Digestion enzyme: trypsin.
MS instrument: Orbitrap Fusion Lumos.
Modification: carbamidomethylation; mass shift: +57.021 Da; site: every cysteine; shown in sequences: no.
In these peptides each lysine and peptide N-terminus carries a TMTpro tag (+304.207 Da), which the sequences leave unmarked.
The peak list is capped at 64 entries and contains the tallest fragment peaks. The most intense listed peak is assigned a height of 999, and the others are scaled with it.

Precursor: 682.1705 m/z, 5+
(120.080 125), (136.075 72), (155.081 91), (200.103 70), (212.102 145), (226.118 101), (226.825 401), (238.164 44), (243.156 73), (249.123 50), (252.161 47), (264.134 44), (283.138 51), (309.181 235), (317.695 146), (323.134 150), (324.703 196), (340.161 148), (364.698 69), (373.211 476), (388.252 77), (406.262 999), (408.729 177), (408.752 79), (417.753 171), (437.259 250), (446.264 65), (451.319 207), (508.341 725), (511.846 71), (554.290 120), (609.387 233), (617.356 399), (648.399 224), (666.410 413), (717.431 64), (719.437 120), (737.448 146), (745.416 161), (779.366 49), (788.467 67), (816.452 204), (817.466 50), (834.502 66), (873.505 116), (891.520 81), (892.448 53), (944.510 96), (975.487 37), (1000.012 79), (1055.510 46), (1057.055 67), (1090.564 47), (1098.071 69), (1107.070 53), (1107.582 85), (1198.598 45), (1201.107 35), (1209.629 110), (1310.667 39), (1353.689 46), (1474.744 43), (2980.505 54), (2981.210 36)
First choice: TPNQAQYIANILDHDITFGVGPAGTGK (confidence 99%)
Elemental formula: C140[13C]14H242N36[15N]4O46
Monoisotopic mass: 3405.8178 Da
Mass error: -0.5 ppm
Bond coverage: 15 of 26
Peaks accounted for:
immonium F	120.080
immonium Y	136.075
GP internal	155.081
QA internal	200.103
PN internal	212.102
GPA internal	226.118
TF internal	249.123
GPAG internal	283.138
y4-18^2+	324.703
PNQ internal	340.161
b1	406.262
y6-18^2+	408.752
y6^2+	417.753
y7-18^2+	437.259
y7^2+	446.264
y1	451.319
y2	508.341
y3	609.387
b3	617.356
y4-18	648.399
y4	666.410
y5-18	719.437
y5	737.448
b4	745.416
b5	816.452
y6-17	817.466
y6	834.502
y7-18	873.505
y7	891.520
b6	944.510
b15^2+	1000.012
b17-18^2+	1098.071
b17^2+	1107.070
b7	1107.582